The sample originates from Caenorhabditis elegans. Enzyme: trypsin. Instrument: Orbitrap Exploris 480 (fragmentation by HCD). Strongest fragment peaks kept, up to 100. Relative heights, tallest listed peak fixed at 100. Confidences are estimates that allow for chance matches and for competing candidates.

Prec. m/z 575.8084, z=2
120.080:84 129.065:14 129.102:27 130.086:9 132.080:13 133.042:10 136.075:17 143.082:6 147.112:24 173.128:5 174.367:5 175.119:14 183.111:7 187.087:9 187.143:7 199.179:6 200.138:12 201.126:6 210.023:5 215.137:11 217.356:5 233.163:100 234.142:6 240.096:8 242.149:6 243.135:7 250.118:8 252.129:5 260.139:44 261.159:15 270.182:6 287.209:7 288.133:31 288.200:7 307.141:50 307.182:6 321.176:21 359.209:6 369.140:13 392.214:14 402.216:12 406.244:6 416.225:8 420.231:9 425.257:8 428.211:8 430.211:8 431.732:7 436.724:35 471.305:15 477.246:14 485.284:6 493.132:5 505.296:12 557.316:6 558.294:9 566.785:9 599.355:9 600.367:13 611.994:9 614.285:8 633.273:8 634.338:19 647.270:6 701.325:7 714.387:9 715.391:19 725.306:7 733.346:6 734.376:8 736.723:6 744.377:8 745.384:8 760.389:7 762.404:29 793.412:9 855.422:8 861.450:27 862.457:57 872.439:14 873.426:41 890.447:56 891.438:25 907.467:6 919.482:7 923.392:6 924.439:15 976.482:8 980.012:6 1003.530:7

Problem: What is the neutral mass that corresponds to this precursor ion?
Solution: 1149.602 Da. Working: subtract the proton mass 1.00728 from the m/z, then multiply by 2.

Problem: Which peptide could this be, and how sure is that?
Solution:
- FIQQELASSK: 0.99

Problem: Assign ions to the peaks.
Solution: 120.080 immonium F, 129.102 y1-H2O, 130.086 y1-NH3, 147.112 y1, 233.163 a2, 234.142 y2, 261.159 b2, 321.176 y3, 392.214 y4, 436.724 y8-H2O²⁺, 505.296 y5, 634.338 y6, 744.377 y7-H2O, 745.384 y7-NH3, 762.404 y7, 872.439 y8-H2O, 873.426 y8-NH3, 890.447 y8, 1003.530 y9

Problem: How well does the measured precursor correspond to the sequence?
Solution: Theoretical m/z = 575.8088, thus error = -0.6 ppm.

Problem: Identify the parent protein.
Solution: PUM-HD domain-containing protein (puf-8, Q09487), residues 211 to 220.

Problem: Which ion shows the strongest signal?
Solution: The signal at m/z 233.163 is annotated a2: the first 2 residues (FI), charge 1+, minus CO.

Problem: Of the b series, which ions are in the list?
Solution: b2.